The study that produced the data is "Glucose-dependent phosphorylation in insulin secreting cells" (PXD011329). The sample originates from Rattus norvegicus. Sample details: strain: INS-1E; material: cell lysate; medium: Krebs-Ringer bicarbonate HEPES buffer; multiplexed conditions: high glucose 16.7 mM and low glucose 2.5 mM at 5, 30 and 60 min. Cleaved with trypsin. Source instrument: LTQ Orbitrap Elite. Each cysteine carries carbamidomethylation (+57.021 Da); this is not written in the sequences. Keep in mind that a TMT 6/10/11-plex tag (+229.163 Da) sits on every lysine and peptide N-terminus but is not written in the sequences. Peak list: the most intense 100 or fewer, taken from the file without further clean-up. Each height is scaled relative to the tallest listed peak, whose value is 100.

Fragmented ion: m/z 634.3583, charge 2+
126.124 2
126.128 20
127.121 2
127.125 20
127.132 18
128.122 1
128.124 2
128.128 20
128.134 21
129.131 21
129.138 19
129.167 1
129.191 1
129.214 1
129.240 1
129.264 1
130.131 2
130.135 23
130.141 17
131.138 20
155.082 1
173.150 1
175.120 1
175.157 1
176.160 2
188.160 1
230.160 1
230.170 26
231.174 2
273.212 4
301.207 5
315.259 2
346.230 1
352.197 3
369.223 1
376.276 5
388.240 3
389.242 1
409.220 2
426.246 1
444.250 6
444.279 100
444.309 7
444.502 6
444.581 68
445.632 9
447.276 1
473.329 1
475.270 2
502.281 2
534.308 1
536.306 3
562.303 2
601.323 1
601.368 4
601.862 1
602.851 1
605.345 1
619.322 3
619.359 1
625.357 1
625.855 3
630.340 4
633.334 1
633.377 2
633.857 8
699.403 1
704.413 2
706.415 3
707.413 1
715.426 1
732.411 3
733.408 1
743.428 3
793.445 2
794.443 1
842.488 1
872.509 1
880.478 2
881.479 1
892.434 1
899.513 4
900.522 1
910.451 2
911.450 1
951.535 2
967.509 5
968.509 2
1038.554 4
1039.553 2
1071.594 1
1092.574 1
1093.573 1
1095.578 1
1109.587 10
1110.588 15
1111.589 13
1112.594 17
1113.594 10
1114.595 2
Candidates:
1. ASSSGLCK, 0.90
Mods: only the fixed ones
Formula: C47[13C]8H96N12[15N]2O17S
Calculated monoisotopic mass: 1266.7008 Da
Precursor mass error: +1.0 ppm
Cleavages seen: 7 of 7
From protein: A-kinase anchor protein SPHKAP (Sphkap, P0C6C0)
Observed mass: 1266.702 Da
Order not fixed by the main ion series: none
Peak assignments: [(126.124, "tag reporter"), (126.128, "tag reporter"), (127.121, "tag reporter"), (127.125, "tag reporter"), (127.132, "tag reporter"), (128.122, "tag reporter"), (128.124, "tag reporter"), (128.128, "tag reporter"), (128.134, "tag reporter"), (129.131, "tag reporter"), (129.138, "tag reporter"), (130.131, "tag reporter"), (130.135, "tag reporter"), (130.141, "tag reporter"), (131.138, "tag reporter"), (230.170, "cleaved tag"), (231.174, "cleaved tag M+1"), (273.212, "a1"), (301.207, "b1"), (376.276, "y1"), (388.240, "b2"), (389.242, "b2 M+1"), (447.276, "a3"), (475.270, "b3"), (534.308, "a4"), (536.306, "y2"), (562.303, "b4"), (619.322, "b5"), (625.357, "precursor-H2O^2"), (704.413, "a6"), (706.415, "y4"), (707.413, "y4 M+1"), (732.411, "b6"), (733.408, "b6 M+1"), (793.445, "y5"), (794.443, "y5 M+1"), (880.478, "y6"), (881.479, "y6 M+1"), (892.434, "b7"), (967.509, "y7"), (968.509, "y7 M+1")]